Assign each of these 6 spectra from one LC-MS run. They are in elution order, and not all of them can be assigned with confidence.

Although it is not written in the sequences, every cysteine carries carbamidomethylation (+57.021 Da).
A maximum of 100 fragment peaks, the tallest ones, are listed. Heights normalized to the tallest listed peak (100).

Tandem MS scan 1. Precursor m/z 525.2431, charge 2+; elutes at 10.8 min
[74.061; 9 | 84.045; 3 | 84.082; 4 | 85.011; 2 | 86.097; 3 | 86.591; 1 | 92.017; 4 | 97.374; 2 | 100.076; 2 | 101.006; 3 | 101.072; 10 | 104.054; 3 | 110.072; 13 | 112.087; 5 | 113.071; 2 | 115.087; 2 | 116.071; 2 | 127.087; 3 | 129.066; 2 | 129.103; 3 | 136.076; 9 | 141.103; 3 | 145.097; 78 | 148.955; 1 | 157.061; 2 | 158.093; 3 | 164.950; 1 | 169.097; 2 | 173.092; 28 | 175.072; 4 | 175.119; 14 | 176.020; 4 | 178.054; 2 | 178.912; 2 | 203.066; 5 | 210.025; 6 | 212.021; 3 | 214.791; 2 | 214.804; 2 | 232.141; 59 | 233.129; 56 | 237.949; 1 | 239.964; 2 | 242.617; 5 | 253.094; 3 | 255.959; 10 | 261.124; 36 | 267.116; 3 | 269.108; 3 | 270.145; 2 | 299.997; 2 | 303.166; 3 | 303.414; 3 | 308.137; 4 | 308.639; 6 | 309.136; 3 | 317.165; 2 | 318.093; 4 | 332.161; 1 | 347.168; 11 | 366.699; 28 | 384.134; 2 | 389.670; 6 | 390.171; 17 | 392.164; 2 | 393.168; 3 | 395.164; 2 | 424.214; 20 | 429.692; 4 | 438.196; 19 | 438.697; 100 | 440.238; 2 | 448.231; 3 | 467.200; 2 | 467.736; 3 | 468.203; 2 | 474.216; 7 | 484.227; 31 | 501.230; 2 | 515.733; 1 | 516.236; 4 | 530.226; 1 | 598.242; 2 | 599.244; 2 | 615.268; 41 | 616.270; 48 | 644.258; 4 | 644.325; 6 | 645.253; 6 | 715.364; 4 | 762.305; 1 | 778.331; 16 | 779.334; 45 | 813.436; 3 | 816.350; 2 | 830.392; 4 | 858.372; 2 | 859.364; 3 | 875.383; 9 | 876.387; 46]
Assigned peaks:
175.119,y(1) +R
232.141,y(2) +G
347.168,y(3) +D
484.227,y(4) +H
242.617,y(4) 2+
615.268,y(5) +M
308.137,y(5) 2+
778.331,y(6) +Y
389.670,y(6) 2+
875.383,y(7) +P
438.196,y(7) 2+
173.092,b(2) +TA
270.145,b(3) +P
158.093,y(1)-NH3
467.200,y(4)-NH3
598.242,y(5)-NH3
74.061,a(1)
145.097,a(2)
332.161,APY internal
384.134,MHD internal
392.164,PYM internal
104.054,immonium M
110.072,immonium H
112.087,immonium R-NH3
136.076,immonium Y
308.639,y(5) 2+ iso1
390.171,y(6) 2+ iso1
438.697,y(7) 2+ iso1
599.244,y(5)-NH3 iso1
616.270,y(5) iso1
779.334,y(6) iso1
876.387,y(7) iso1
Peptide matches: {"TAPYMHDGR at M+2": "confident"}

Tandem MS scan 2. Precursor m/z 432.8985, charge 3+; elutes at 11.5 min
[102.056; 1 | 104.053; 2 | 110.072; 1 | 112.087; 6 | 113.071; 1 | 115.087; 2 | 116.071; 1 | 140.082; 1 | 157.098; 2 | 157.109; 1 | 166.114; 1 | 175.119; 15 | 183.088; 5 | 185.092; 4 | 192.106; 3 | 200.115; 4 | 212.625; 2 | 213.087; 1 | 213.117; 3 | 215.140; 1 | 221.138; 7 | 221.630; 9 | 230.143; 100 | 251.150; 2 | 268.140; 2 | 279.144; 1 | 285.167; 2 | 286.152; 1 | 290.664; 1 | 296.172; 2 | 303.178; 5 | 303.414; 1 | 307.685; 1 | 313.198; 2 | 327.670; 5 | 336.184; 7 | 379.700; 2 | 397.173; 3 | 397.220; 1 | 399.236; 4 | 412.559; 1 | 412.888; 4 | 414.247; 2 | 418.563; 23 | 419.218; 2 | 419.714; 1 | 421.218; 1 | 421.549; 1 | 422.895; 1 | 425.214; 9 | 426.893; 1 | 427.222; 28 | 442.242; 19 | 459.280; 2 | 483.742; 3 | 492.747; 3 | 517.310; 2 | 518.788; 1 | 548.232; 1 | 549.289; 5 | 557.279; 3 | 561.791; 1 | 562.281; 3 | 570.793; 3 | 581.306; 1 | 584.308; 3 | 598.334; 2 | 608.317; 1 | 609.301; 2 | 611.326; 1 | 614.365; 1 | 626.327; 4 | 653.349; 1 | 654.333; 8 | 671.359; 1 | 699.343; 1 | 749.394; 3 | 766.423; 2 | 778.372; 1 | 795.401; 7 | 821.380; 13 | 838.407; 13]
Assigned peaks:
175.119,y(1) +R
166.114,y(2) 2+ +R
459.280,y(3) +Q
230.143,y(3) 2+
671.359,y(5) +PD
336.184,y(5) 2+
379.700,y(6) 2+ +S
492.747,y(8) 2+ +EP
549.289,y(9) 2+ +I
200.115,b(1) +[Carbamyl]-R
313.198,b(2) +I
442.242,b(3) +E
626.327,b(5) +PS
838.407,b(7) +PD
483.742,b(8) 2+ +Q
561.791,b(9) 2+ +R
157.109,y(1)-H2O
221.630,y(3)-NH3 2+
557.279,y(4)-NH3
279.144,y(4)-NH3 2+
653.349,y(5)-H2O
654.333,y(5)-NH3
327.670,y(5)-NH3 2+
419.218,y(7)-H2O 2+
296.172,b(2)-NH3
425.214,b(3)-NH3
608.317,b(5)-H2O
609.301,b(5)-NH3
821.380,b(7)-NH3
414.247,a(3)
598.334,a(5)
426.893,precursor-H2O 3+
427.222,precursor-NH3 3+
157.098,PS-CO internal
185.092,PS internal
213.087,PD internal
285.167,QR internal
397.173,PSPD internal
102.056,immonium E
112.087,immonium R-NH3
Peptide matches: {"[Carbamyl]-RIEPSPDQRR": "fairly confident"}

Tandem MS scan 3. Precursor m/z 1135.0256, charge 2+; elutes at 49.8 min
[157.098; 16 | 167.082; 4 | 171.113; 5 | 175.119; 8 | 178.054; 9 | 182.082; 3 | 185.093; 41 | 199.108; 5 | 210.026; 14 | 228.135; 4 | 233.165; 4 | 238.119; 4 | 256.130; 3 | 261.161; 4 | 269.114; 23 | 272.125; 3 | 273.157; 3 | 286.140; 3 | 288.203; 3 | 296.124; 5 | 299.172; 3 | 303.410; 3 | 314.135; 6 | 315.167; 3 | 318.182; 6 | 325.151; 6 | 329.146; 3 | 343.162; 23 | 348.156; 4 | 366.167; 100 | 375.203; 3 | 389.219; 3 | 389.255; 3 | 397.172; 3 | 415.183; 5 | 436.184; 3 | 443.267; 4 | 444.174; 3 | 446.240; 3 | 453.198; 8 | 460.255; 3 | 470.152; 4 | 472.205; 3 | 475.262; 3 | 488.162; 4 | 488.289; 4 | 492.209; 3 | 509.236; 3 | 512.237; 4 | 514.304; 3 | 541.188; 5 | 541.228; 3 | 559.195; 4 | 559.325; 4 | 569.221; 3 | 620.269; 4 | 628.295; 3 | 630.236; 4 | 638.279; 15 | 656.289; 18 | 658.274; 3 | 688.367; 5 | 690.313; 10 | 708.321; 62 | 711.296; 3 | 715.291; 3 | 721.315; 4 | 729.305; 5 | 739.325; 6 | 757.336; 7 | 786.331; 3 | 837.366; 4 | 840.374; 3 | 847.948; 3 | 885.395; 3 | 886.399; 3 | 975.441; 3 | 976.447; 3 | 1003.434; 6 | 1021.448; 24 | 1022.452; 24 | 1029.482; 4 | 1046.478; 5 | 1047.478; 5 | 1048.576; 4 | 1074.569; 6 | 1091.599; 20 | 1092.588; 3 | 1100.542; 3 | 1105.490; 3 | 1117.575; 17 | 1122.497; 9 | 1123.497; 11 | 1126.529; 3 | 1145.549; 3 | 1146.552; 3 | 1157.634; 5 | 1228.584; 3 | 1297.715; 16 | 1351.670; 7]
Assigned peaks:
182.082,y(1) +Y
269.114,y(2) +S
366.167,y(3) +P
453.198,y(4) +S
708.321,y(7) +PTG
837.366,y(8) +E
1021.448,y(10) +PS
1122.497,y(11) +T
261.161,b(2) +FI
318.182,b(3) +G
488.289,b(5) +VA
559.325,b(6) +A
688.367,b(7) +E
975.441,b(10) +GDD
1046.478,b(11) +A
1145.549,b(12) +V
348.156,y(3)-H2O
492.209,y(5)-H2O
690.313,y(7)-H2O
1003.434,y(10)-H2O
1228.584,b(13)-H2O
233.165,a(2)
228.135,GVA internal
238.119,PTG-H2O internal
256.130,PTG internal
272.125,AAE internal
286.140,DAV internal
296.124,PSE-H2O internal
299.172,GVAA internal
314.135,PSE internal
329.146,AAEG internal
343.162,PTGS internal
415.183,TPSE internal
512.237,PSEPT internal
976.447,b(10) iso1
1022.452,y(10) iso1
1047.478,b(11) iso1
1123.497,y(11) iso1
1146.552,b(12) iso1
Peptide matches: {"FIGVAAEGDDAVTPSEPTGSPSY at M+2": "confident"}

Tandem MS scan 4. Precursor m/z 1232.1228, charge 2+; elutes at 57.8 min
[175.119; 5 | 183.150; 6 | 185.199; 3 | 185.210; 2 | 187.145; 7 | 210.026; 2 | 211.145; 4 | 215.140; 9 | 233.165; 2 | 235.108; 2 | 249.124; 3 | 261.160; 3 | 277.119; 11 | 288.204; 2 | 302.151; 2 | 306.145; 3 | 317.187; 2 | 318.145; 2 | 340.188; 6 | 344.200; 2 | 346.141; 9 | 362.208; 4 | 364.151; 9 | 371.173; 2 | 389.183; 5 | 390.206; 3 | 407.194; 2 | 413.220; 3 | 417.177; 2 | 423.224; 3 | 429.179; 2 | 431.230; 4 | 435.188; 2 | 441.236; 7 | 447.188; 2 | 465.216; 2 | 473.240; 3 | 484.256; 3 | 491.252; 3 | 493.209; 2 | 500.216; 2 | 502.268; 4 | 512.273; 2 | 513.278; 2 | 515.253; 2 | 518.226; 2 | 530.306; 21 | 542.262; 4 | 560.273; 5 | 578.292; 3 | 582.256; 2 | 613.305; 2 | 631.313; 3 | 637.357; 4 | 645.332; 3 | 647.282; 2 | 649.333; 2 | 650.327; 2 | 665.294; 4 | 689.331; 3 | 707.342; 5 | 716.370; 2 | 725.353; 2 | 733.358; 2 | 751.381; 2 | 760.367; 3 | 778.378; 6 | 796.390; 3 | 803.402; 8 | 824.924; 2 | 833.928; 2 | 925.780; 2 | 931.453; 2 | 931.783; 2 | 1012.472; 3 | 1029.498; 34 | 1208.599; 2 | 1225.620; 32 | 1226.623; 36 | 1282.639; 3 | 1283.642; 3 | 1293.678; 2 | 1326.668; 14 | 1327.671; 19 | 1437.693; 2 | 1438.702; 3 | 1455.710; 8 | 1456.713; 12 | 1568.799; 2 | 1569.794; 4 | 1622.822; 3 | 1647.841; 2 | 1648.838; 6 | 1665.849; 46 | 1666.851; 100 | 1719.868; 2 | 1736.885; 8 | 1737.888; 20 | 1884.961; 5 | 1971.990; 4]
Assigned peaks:
175.119,y(1) +R
288.204,y(2) +L
530.306,y(4) +NQ
645.332,y(5) +D
716.370,y(6) +A
803.402,y(7) +S
1029.498,y(9) +PE
1225.620,y(11) +PV
1326.668,y(12) +T
1455.710,y(13) +E
1568.799,y(14) +I
1665.849,y(15) +P
1736.885,y(16) +A
215.140,b(2) +TI
362.208,b(3) +F
491.252,b(4) +E
725.353,b(6) +SF
796.390,b(7) +A
513.278,y(4)-NH3
1012.472,y(9)-NH3
1208.599,y(11)-NH3
1437.693,y(13)-H2O
1647.841,y(15)-H2O
1719.868,y(16)-NH3
344.200,b(3)-H2O
473.240,b(4)-H2O
560.273,b(5)-H2O
707.342,b(6)-H2O
778.378,b(7)-H2O
187.145,a(2)
183.150,PI-CO internal
211.145,PI internal
233.165,IF-CO internal
235.108,SF internal
249.124,FE-CO internal
261.160,IF internal
277.119,FE internal
306.145,SFA internal
340.188,PIE internal
346.141,FES-H2O internal
364.151,FES internal
390.206,IFE internal
423.224,PVPE internal
435.188,ESFA internal
441.236,PIET internal
637.357,PIETPV internal
1226.623,y(11) iso1
1327.671,y(12) iso1
1438.702,y(13)-H2O iso1
1456.713,y(13) iso1
1569.794,y(14) iso1
1648.838,y(15)-H2O iso1
1666.851,y(15) iso1
1737.888,y(16) iso1
Peptide matches: {"TIFESFAPIETPVPESADNQLR at M+2": "confident"}

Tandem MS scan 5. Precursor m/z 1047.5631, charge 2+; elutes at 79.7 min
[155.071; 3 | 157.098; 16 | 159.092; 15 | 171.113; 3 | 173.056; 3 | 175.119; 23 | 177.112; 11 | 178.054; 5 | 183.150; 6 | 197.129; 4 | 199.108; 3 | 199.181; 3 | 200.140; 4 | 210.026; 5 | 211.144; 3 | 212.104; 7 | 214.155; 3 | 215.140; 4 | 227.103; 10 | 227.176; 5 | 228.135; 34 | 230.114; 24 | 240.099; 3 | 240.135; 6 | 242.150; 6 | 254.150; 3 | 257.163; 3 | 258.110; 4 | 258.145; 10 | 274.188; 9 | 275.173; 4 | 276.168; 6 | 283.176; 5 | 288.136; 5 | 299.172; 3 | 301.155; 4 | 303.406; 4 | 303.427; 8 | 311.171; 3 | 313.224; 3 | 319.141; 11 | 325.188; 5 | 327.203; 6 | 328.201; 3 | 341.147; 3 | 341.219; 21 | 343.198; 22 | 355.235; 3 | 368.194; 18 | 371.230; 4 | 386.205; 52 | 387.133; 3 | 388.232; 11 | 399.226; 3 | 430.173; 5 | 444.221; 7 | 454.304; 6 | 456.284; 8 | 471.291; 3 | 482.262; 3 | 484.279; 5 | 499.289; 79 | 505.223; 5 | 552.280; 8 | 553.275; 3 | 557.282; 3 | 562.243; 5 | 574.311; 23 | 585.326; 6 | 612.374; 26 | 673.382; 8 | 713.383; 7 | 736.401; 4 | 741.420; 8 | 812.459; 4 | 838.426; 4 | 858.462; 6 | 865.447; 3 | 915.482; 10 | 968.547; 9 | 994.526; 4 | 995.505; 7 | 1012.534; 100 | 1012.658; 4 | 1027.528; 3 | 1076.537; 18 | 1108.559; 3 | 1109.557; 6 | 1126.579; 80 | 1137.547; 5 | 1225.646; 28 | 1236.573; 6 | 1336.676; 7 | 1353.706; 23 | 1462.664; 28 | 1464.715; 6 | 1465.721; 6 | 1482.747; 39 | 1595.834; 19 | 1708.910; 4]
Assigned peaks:
175.119,y(1) +R
274.188,y(2) +V
388.232,y(3) +N
574.311,y(4) +W
673.382,y(5) +V
858.462,y(7) +GQ
915.482,y(8) +G
1012.534,y(9) +P
1126.579,y(10) +N
1225.646,y(11) +V
1353.706,y(12) +Q
1482.747,y(13) +E
1595.834,y(14) +I
1708.910,y(15) +L
157.098,b(1) +[Carbamyl]-I
258.145,b(2) +T
386.205,b(3) +Q
499.289,b(4) +L
612.374,b(5) +I
741.420,b(6) +E
968.547,b(8) +QV
257.163,y(2)-NH3
557.282,y(4)-NH3
995.505,y(9)-NH3
1109.557,y(10)-NH3
1336.676,y(12)-NH3
1465.721,y(13)-NH3
240.135,b(2)-H2O
368.194,b(3)-H2O
482.262,b(4)-NH3
471.291,a(4)
199.181,LI-CO internal
200.140,QV-CO internal
212.104,NP internal
214.155,QL-CO internal
227.176,LI internal
228.135,QV internal
230.114,TQ internal
240.099,EQ-H2O internal
242.150,QL internal
258.110,EQ internal
311.171,VNP internal
325.188,TQL-H2O internal
343.198,TQL internal
355.235,QLI internal
456.284,TQLI internal
484.279,QLIE internal
159.092,immonium W
Peptide matches: {"[Carbamyl]-ITQLIEQVNPGGQVWNVR": "fairly confident"}

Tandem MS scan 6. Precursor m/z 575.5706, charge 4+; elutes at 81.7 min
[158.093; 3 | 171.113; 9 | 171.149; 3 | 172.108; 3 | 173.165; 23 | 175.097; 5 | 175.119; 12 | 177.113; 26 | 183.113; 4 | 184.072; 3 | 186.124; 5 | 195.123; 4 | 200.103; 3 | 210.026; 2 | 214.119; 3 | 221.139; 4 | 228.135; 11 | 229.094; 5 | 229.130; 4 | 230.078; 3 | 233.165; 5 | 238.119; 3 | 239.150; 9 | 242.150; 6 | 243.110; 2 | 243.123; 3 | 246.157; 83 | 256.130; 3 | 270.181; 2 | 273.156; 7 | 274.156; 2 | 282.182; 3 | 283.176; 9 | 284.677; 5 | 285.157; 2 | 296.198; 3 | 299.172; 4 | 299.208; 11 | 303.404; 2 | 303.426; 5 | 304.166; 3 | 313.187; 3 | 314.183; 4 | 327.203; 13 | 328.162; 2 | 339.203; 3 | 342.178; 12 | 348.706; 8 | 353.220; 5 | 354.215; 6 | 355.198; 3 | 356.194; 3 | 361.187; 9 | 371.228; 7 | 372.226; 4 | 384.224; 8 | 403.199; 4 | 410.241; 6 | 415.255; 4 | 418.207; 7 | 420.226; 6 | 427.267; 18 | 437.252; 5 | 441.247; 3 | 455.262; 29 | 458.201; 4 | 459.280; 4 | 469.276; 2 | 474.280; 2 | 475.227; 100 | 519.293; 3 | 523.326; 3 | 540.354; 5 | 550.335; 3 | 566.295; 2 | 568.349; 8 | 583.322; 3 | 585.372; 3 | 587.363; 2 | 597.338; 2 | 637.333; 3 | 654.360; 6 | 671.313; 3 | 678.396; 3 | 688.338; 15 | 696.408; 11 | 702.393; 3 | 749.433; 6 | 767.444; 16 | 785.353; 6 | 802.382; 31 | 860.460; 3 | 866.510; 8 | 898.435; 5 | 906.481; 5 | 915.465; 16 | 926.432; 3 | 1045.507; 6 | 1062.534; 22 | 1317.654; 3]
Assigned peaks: -
Peptide matches: unidentified

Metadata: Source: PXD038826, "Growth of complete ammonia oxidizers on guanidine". Source species: Candidatus Nitrospira inopinata. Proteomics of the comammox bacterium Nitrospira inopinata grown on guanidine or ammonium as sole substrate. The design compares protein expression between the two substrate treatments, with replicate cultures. Cells lysed in urea/thiourea, reduced with DTT, alkylated with iodoacetamide, trypsin digested, desalted on C18 ZipTips; nanoLC-MS on Q Exactive HF, Orbitrap MS 350-1550 m/z at 120,000 resolution. Digestion enzyme: trypsin. MS instrument: Q Exactive HF | fragmentation: HCD.